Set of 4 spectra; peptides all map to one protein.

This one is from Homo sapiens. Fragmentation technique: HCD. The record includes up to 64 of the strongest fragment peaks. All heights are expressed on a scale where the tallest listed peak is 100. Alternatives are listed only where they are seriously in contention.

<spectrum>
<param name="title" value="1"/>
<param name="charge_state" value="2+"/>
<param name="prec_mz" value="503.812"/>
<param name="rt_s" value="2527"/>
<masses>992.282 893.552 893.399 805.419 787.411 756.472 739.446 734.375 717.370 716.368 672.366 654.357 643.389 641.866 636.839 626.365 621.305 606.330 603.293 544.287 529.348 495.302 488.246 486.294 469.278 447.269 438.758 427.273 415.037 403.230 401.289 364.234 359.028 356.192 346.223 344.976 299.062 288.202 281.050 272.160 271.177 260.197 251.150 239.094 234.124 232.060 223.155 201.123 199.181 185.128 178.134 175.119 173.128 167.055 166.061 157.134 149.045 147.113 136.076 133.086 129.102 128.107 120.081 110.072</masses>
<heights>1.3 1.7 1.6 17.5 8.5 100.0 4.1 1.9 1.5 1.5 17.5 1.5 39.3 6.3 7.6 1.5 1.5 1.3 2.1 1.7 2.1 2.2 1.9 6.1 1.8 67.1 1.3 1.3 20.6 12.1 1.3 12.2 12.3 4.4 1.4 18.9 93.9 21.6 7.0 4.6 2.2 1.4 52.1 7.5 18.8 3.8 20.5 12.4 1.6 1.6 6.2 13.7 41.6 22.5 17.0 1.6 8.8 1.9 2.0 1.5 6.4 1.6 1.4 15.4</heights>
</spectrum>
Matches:
- LHLNQLIR	firm
Ions assigned: 175.12 is y1 | 288.20 is y2 | 401.29 is y3 | 529.35 is y4 | 643.39 is y5 | 756.47 is y6 | 447.27 is y7²⁺ | 251.15 is b2 | 364.23 is b3 | 606.33 is b5 | 271.18 is y2-NH3 | 626.37 is y5-NH3 | 739.45 is y6-NH3 | 438.76 is y7-NH3²⁺ | 346.22 is b3-H2O | 223.16 is a2 | 495.30 is p-NH3²⁺ | 356.19 is internal LNQ | 469.28 is internal LNQL | 110.07 is immonium H

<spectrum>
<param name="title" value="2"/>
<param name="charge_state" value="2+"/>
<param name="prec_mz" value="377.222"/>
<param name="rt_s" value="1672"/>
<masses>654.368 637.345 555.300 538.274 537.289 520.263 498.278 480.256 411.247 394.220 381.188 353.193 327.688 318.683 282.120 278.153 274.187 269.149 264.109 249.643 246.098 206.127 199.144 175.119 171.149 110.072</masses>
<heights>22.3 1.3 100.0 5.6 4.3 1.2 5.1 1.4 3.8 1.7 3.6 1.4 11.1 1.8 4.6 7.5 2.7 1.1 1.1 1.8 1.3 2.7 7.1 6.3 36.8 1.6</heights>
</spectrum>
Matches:
- VVGSHVR	firm
Ions assigned: 175.12 is y1 | 274.19 is y2 | 411.25 is y3 | 498.28 is y4 | 249.64 is y4²⁺ | 555.30 is y5 | 278.15 is y5²⁺ | 654.37 is y6 | 327.69 is y6²⁺ | 199.14 is b2 | 480.26 is b5 | 394.22 is y3-NH3 | 537.29 is y5-H2O | 538.27 is y5-NH3 | 269.15 is y5-H2O²⁺ | 637.35 is y6-NH3 | 318.68 is y6-H2O²⁺ | 171.15 is a2 | 264.11 is internal GSH-H2O | 282.12 is internal GSH | 381.19 is internal VGSH | 110.07 is immonium H

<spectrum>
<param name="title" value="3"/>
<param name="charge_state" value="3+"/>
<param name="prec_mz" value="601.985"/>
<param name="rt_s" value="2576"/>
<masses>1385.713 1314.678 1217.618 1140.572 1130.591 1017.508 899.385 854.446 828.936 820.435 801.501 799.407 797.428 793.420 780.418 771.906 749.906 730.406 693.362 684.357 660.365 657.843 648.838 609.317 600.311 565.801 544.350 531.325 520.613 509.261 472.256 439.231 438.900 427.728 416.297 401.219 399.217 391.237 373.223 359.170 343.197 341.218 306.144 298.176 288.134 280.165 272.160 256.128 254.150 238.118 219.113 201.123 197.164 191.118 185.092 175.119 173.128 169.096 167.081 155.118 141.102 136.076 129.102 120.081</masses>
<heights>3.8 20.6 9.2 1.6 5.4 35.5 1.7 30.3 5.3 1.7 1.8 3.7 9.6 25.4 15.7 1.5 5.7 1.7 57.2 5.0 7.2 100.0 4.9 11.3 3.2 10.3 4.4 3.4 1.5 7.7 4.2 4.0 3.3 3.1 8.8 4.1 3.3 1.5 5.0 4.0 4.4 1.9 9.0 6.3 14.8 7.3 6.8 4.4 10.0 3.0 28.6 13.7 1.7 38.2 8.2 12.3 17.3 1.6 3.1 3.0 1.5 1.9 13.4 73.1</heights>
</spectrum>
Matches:
- FASIAPSIYGHEDIKR	firm
Ions assigned: 175.12 is y1 | 416.30 is y3 | 531.33 is y4 | 660.37 is y5 | 797.43 is y6 | 399.22 is y6²⁺ | 854.45 is y7 | 427.73 is y7²⁺ | 1017.51 is y8 | 509.26 is y8²⁺ | 1130.59 is y9 | 565.80 is y9²⁺ | 1217.62 is y10 | 609.32 is y10²⁺ | 1314.68 is y11 | 657.84 is y11²⁺ | 1385.71 is y12 | 693.36 is y12²⁺ | 749.91 is y13²⁺ | 793.42 is y14²⁺ | 828.94 is y15²⁺ | 219.11 is b2 | 306.14 is b3 | 600.31 is y10-H2O²⁺ | 648.84 is y11-H2O²⁺ | 684.36 is y12-H2O²⁺ | 288.13 is b3-H2O | 401.22 is b4-H2O | 472.26 is b5-H2O | 191.12 is a2 | 141.10 is internal AP-CO | 167.08 is internal PS-H2O | 169.10 is internal AP | 173.13 is internal SI-CO | 185.09 is internal PS | 201.12 is internal SI | 238.12 is internal APS-H2O | 254.15 is internal ASI-H2O | 256.13 is internal APS | 272.16 is internal ASI | 280.17 is internal PSI-H2O | 298.18 is internal PSI | 343.20 is internal ASIA | 120.08 is immonium F | 136.08 is immonium Y

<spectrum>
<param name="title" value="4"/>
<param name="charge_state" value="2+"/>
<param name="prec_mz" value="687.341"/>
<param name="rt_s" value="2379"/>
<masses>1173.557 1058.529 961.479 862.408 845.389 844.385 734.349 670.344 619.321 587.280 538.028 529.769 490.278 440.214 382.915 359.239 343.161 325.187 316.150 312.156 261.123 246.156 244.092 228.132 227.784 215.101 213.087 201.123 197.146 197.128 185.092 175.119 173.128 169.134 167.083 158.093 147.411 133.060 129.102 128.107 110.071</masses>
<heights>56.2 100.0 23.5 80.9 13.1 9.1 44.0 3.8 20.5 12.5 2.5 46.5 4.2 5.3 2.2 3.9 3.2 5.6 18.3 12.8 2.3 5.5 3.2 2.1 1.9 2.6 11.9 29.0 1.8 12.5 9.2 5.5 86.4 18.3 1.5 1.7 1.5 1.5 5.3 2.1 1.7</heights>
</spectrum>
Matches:
- TVDPVQDEMLAR	firm
Ions assigned: 175.12 is y1 | 246.16 is y2 | 359.24 is y3 | 490.28 is y4 | 619.32 is y5 | 734.35 is y6 | 862.41 is y7 | 961.48 is y8 | 1058.53 is y9 | 529.77 is y9²⁺ | 1173.56 is y10 | 587.28 is y10²⁺ | 201.12 is b2 | 316.15 is b3 | 158.09 is y1-NH3 | 845.39 is y7-NH3 | 173.13 is a2 | 169.13 is internal PV-CO | 185.09 is internal DP-CO | 197.13 is internal PV | 213.09 is internal DP | 215.10 is internal VD | 228.13 is internal VQ | 244.09 is internal QD | 312.16 is internal VDP | 325.19 is internal PVQ | 343.16 is internal VQD | 440.21 is internal DPVQ

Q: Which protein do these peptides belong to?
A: DNA replication licensing factor MCM2 (MCM2, P49736).

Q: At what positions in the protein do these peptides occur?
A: LHLNQLIR (300-307), FASIAPSIYGHEDIKR (478-493), TVDPVQDEMLAR (666-677), VVGSHVR (679-685).

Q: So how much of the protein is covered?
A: That is 43 of 904 residues, so 5%.